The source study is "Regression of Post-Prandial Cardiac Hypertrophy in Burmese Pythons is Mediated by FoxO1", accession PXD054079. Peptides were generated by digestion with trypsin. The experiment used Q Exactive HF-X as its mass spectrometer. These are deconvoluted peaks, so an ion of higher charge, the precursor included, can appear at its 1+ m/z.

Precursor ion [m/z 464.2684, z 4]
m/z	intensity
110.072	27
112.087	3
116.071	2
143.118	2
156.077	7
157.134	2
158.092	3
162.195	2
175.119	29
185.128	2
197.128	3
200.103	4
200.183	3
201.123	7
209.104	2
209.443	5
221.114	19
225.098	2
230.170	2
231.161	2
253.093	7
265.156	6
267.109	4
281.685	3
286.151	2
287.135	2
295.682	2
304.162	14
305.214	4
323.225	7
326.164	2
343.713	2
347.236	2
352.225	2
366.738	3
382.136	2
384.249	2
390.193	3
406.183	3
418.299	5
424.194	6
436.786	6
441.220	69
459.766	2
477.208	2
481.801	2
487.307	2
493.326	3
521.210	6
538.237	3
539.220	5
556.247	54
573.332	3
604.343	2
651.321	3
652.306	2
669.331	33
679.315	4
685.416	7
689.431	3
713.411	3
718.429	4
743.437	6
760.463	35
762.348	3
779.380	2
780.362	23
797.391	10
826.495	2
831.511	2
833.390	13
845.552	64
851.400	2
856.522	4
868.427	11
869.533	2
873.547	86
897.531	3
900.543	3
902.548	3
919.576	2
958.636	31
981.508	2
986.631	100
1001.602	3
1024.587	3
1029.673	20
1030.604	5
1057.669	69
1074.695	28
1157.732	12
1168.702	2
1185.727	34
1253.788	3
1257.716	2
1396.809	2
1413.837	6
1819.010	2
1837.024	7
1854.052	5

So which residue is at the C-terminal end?
Residue: arginine (R).

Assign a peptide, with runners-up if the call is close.
[+304.2071]-RELGILAQLDHER (confidence 99%)

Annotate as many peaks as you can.
110.072: imm H | 112.087: imm R-NH3 | 157.134: internal-LA-CO | 158.092: y1-NH3 | 175.119: y1 | 185.128: internal-LA | 200.103: internal-AQ | 221.114: y3^2 | 225.098: internal-DH-CO | 231.161: b1^2 | 253.093: internal-DH | 267.109: internal-HE | 286.151: y2-H2O | 287.135: y2-NH3 | 295.682: b2^2 | 304.162: y2 | 305.214: tag ion | 326.164: y5-H2O^2 | 343.713: b3-NH3^2 | 352.225: b3^2 | 382.136: internal-DHE | 390.193: y6-H2O^2 | 424.194: y3-NH3 | 441.220: y3 | 459.766: parent-H2O^4 | 538.237: y4-H2O | 539.220: y4-NH3 | 556.247: y4 | 573.332: b2-NH3 | 651.321: y5-H2O | 652.306: y5-NH3 | 669.331: y5 | 743.437: b4-NH3 | 760.463: b4 | 779.380: y6-H2O | 780.362: y6-NH3 | 797.391: y6 | 845.552: a5 | 851.400: y7-NH3 | 856.522: b5-NH3 | 868.427: y7 | 873.547: b5 | 958.636: a6 | 981.508: y8 | 986.631: b6 | 1029.673: a7 | 1057.669: b7 | 1157.732: a8 | 1168.702: b8-NH3 | 1185.727: b8 | 1396.809: b10-NH3 | 1413.837: b10 | 1854.052: parent